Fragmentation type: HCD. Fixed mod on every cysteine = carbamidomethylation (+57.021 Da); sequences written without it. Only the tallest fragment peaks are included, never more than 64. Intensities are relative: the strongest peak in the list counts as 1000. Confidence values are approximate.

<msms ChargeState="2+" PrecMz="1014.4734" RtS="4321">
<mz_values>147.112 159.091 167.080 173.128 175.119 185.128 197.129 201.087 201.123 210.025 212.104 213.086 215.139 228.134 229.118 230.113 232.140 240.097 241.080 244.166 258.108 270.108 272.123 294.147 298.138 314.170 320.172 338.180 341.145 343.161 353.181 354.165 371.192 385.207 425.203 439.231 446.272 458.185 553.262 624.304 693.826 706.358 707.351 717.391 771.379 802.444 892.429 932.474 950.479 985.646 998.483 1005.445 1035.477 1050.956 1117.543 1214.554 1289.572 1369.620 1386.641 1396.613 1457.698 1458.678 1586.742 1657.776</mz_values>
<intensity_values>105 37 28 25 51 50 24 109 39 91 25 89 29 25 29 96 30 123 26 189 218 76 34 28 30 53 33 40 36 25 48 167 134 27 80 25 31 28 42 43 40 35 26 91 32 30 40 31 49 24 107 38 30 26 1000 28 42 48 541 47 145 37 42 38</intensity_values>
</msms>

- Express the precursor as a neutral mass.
  2026.932 Da = 2 × (m/z − 1.00728).

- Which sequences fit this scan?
  QELAEAPGDPQWMETIGR [0.99]

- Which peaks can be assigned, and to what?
  * 159.09 = Imm-W
* 175.12 = y1
* 185.13 = int LA
* 197.13 = int TI-H2O
* 201.09 = int AE
* 213.09 = int DP
* 215.14 = int TI
* 230.11 = a2
* 232.14 = y2
* 240.10 = b2-H2O
* 241.08 = b2-NH3
* 258.11 = b2
* 270.11 = int PGD
* 272.12 = int AEA
* 298.14 = int EAP
* 314.17 = int ELA
* 341.15 = int DPQ
* 353.18 = b3-H2O
* 354.17 = b3-NH3
* 371.19 = b3
* 385.21 = int LAEA
* 425.20 = b4-NH3
* 446.27 = y4
* 553.26 = b5-H2O
* 624.30 = b6-H2O
* 693.83 = y12^2
* 706.36 = y6
* 892.43 = y7
* 1117.54 = y9
* 1214.55 = y10-H2O
* 1289.57 = y11
* 1369.62 = y12-NH3
* 1386.64 = y12
* 1457.70 = y13
* 1586.74 = y14
* 1657.78 = y15